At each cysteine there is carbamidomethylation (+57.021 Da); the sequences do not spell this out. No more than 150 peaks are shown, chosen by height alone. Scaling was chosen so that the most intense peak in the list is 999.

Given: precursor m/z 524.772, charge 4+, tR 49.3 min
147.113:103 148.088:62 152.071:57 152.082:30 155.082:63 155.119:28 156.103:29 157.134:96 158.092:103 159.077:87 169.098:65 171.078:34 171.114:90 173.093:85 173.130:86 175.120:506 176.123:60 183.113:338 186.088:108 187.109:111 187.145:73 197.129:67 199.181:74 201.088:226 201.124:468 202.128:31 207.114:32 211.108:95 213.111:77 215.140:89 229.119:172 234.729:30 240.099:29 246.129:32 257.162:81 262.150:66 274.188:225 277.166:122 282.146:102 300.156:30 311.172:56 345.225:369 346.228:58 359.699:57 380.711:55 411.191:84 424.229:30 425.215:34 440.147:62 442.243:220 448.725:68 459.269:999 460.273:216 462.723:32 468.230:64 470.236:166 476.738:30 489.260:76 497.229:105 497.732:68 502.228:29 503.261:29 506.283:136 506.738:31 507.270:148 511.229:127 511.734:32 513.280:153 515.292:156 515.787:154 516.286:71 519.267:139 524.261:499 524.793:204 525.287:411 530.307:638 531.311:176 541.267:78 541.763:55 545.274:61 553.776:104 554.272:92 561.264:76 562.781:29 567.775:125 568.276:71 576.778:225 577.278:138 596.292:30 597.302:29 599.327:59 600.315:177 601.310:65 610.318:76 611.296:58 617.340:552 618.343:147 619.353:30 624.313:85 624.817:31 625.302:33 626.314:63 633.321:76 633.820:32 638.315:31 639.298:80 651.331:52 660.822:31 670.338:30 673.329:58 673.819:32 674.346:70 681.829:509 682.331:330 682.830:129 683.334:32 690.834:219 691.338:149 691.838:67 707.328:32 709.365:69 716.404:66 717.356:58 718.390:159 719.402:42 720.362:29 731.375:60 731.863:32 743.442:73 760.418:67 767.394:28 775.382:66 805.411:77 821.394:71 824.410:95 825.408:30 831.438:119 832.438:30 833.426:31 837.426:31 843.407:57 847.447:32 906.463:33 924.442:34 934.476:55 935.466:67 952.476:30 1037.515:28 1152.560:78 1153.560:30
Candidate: EVAEQGKHCILDVSANAVR 99%
Calculated mass: 2095.0480 Da; Bond coverage: 11 of 18; Measured neutral mass: 2095.059 Da; Stretches of unproven order: E1-V2, E4-I10
Assigned peaks: y4 at 459.269 | y5 at 530.307 | y6 at 617.340 | b12-18^2 at 681.829 | y1 at 175.120 | a2 at 201.124 | y3 at 345.225 | b12-18^2 M+1 at 682.331 | int AE at 201.088 | y2 at 274.188 | b10^2 at 576.778 | y4-17 at 442.243 | b12^2 at 690.834 | y4 M+1 at 460.273 | y6-17 at 600.315 | y5 M+1 at 531.311 | b2 at 229.119 | y5-17 at 513.280 | b12^2 M+1 at 691.338 | y6 M+1 at 618.343 | b10^2 M+1 at 577.278 | b12-18^2 M+2 at 682.830 | b9-18^2 at 511.229 | b10-18^2 at 567.775 | y8 at 831.438 | int VS at 187.109 | int QG at 186.088 | y1-17 at 158.092 | b3-18 at 282.146 | b2-18 at 211.108 | int VA at 171.114 | int SA at 159.077 | b11-18^2 at 624.313 | int AE-28 at 173.093 | b4-18 at 411.191 | y2-17 at 257.162 | b10 at 1152.560 | b11^2 at 633.321 | b10-18^2 M+1 at 568.276 | b12^2 M+2 at 691.838 | y7 at 716.404 | int VS-18 at 169.098 | y1 M+1 at 176.123 | y6-18 at 599.327 | y3 M+1 at 346.228 | y17^2 at 934.476 | b9-18^2 M+1 at 511.734 | b12-18^2 M+3 at 683.334 | b11^2 M+1 at 633.820 | b13-17^2 at 731.863 | a2 M+1 at 202.128 | b11-18^2 M+1 at 624.817 | y8 M+1 at 832.438 | b10 M+1 at 1153.560 | b18-18^2 at 952.476 | b3 at 300.156

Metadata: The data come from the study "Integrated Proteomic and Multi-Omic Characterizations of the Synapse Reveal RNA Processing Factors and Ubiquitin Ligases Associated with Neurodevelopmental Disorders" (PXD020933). Species in the dataset: Homo sapiens and Mus musculus. Sample details: material: cortex; genotype: wild type; treatment: immunoprecipitation with anti-CUL3; time: adult; extract: immunoprecipitate. For digestion, trypsin was used. Setup: Q Exactive, HCD.